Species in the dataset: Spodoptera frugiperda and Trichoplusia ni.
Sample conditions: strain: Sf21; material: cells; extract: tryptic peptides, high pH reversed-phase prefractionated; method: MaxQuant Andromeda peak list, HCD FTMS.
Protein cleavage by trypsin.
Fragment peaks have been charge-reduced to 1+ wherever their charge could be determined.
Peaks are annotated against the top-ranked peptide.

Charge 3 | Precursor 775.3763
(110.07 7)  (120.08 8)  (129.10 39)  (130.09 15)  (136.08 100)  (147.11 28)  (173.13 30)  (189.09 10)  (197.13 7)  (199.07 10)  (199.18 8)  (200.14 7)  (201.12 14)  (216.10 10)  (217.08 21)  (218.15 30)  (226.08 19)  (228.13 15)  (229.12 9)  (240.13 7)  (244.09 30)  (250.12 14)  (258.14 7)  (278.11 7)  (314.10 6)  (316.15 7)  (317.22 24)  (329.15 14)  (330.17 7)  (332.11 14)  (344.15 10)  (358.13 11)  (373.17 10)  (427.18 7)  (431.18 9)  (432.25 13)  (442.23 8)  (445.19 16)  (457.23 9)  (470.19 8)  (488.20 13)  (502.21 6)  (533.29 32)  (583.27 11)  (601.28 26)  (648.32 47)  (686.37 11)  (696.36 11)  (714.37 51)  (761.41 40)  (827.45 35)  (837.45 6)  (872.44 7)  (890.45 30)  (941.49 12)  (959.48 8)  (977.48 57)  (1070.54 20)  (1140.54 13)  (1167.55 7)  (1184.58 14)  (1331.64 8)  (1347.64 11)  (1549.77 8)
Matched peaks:
* 147.11 = y1 +K
* 218.15 = y2 +A
* 317.22 = y3 +V
* 432.25 = y4 +D
* 533.29 = y5 +T
* 648.32 = y6 +D
* 761.41 = y7 +I
* 890.45 = y8 +E
* 977.48 = y9 +S
* 1140.54 = y10 +Y
* 258.14 = b2 +KE
* 373.17 = b3 +D
* 488.20 = b4 +D
* 601.28 = b5 +L
* 714.37 = b6 +L
* 827.45 = b7 +L
* 941.49 = b8 +N
* 1070.54 = b9 +E
* 1184.58 = b10 +N
* 1347.64 = b11 +Y
* 129.10 = y1-H2O
* 130.09 = y1-NH3
* 200.14 = y2-H2O
* 201.12 = y2-NH3
* 316.15 = y6-NH3(2+)
* 872.44 = y8-H2O
* 959.48 = y9-H2O
* 240.13 = b2-H2O
* 470.19 = b4-H2O
* 583.27 = b5-H2O
* 696.36 = b6-H2O
* 1167.55 = b10-NH3
* 686.37 = a6
* 189.09 = int. SE-CO
* 199.07 = int. SE-H2O
* 216.10 = int. NE-CO
* 217.08 = int. SE
* 226.08 = int. NE-H2O
* 228.13 = int. LN
* 229.12 = int. DL
* 244.09 = int. NE
* 250.12 = int. NY-CO
* 278.11 = int. NY
* 314.10 = int. DTD-H2O
* 330.17 = int. SEI
* 332.11 = int. DTD
* 344.15 = int. DDL
* 358.13 = int. NEN
* 431.18 = int. DTDV
* 445.19 = int. SEID
* 457.23 = int. DDLL
* 136.08 = imm. Y
Peptide matches:
#1 KEDDLLLNENYSEIDTDVAK, probability 99%
Chemical formula: C99H158N24O40 | Calculated monoisotopic mass: 2323.1067 Da | Precursor mass error: +0.2 ppm | Matched intensity: 90% | Cleavages seen: 18 of 19 | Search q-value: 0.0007 | Precursor neutral mass: 2323.107 Da | Residues the ladder does not order: K1-E2